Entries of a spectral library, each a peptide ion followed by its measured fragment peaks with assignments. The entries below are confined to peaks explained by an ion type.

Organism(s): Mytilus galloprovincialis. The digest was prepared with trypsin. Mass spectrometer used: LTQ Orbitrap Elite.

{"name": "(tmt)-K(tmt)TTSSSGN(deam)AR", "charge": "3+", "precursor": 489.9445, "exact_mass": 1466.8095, "peaks": {"1222.668": [21, "b8"],"881.389": [7, "y9"],"679.298": [4, "y7"],"525.815": [3, "b6^2"],"344.156": [5, "y3-NH3"],"343.172": [6, "y3-H2O"],"294.217": [3, "b1^2"],"246.156": [100, "y2"],"230.170": [20, "tag ion"],"229.130": [11, "y2-NH3"],"175.119": [30, "y1"],"158.092": [10, "y1-NH3"],"112.087": [3, "immonium R-NH3"]}}
How sure: 99%

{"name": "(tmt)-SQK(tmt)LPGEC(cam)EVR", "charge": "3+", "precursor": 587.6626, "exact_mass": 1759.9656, "peaks": {"1358.745": [10, "b8"],"1330.760": [15, "a8"],"1198.721": [10, "b7"],"959.460": [10, "y8"],"915.595": [16, "b4"],"846.379": [55, "y7"],"829.351": [11, "y7-NH3"],"774.524": [15, "a3"],"749.325": [10, "y6"],"401.763": [10, "b3^2"],"317.203": [10, "b1"],"274.187": [36, "y2"],"230.170": [100, "tag ion"],"175.119": [33, "y1"],"158.093": [10, "y1-NH3"]}}
How sure: 99%

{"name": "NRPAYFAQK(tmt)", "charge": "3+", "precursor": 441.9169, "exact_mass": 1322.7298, "peaks": {"749.372": [10, "b6"],"721.379": [31, "a6"],"602.304": [53, "b5"],"575.372": [24, "y3"],"574.310": [72, "a5"],"558.346": [5, "y3-NH3"],"504.335": [33, "y2"],"487.308": [25, "y2-NH3"],"486.326": [2, "y2-H2O"],"439.241": [37, "b4"],"422.214": [5, "b4-NH3"],"411.246": [20, "a4"],"376.276": [53, "y1"],"332.161": [2, "int(PAY)"],"271.152": [19, "b2"],"254.125": [28, "b2-NH3"],"244.157": [4, "y2-NH3^2"],"230.170": [28, "tag ion"],"169.097": [5, "int(PA)"],"136.076": [46, "immonium Y"],"120.081": [100, "immonium F"],"101.069": [3, "immonium Q"]}}
How sure: 99%

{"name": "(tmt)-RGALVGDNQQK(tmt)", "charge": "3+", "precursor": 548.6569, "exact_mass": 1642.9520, "peaks": {"1012.575": [32, "b8"],"901.457": [10, "y6-NH3"],"898.530": [100, "b7"],"881.501": [11, "b7-NH3"],"766.479": [7, "b6-NH3"],"746.439": [10, "y4"],"709.457": [12, "b5-NH3"],"632.391": [11, "y3"],"627.414": [26, "b4"],"615.365": [19, "y3-NH3"],"610.387": [56, "b4-NH3"],"599.419": [70, "a4"],"514.325": [12, "b3"],"504.334": [44, "y2"],"497.304": [37, "b3-NH3"],"487.307": [30, "y2-NH3"],"486.334": [10, "a3"],"376.276": [72, "y1"],"314.210": [12, "b4^2"],"257.669": [8, "b3^2"],"230.170": [77, "tag ion"],"101.070": [15, "immonium Q"]}}
How sure: 99%